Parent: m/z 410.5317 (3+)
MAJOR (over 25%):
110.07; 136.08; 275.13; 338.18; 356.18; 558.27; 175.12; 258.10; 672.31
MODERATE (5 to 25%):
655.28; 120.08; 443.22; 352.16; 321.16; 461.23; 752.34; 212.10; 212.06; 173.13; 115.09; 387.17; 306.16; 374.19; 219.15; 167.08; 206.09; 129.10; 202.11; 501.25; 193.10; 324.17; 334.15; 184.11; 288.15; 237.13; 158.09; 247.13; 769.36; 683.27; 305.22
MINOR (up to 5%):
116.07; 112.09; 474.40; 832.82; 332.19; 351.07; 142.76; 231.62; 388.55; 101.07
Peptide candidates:
1. HHVSPNGYYR: almost certain, 99%
Mods: none | Calculated monoisotopic mass: 1228.5738 Da | Precursor mass error: -0.4 ppm | Share of listed intensity explained: 67% | Backbone bonds with an ion: 7 of 9 | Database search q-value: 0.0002 | From protein: Large ribosomal subunit protein bL32 (rpmF, Q0K8L7) | Protein's organism: Cupriavidus necator
Fragment ions: 110.07: imm. H, 112.09: imm. R-17, 136.08: imm. Y, 158.09: y1-17, 175.12: y1, 184.11: PN-28 internal, 212.10: PN internal, 237.13: HV internal, 247.13: a2, 275.13: b2, 306.16: HVS-18 internal, 321.16: y2-17, 324.17: HVS internal, 338.18: y2, 356.18: b3-18, 374.19: b3, 443.22: b4-18, 461.23: b4, 501.25: y3, 558.27: y4, 752.34: y6-17, 769.36: y6

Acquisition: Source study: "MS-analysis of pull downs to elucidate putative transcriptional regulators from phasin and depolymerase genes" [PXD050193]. The sample was sourced from Cupriavidus necator H16. Recorded for this sample: strain: Re2058/pCB113 (derived from H16); material: promoter pull-down eluate from crude protein extract; medium: mineral salts medium with canola oil and urea; treatment: promoter DNA pull-down. Protease used: trypsin. The instrument used was Q Exactive HF. Fragment peaks have been charge-reduced to 1+ wherever their charge could be determined.